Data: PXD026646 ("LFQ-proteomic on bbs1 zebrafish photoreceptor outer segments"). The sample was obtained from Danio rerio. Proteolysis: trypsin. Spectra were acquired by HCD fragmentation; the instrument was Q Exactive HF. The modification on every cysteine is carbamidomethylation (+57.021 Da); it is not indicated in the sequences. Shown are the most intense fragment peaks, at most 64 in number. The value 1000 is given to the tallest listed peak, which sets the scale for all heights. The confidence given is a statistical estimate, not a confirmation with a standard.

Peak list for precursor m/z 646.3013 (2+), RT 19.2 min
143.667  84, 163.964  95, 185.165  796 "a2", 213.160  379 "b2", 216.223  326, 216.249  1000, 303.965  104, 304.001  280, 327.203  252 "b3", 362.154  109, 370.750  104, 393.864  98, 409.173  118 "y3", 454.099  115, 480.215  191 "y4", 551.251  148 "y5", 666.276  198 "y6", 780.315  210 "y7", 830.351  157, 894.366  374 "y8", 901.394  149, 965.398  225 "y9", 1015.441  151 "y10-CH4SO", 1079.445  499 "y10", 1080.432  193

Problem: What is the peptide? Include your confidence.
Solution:
1. VLNANNDAAM[Oxidation]DK 99%

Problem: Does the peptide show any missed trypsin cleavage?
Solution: The peptide contains none.

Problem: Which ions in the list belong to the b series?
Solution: b2 and b3.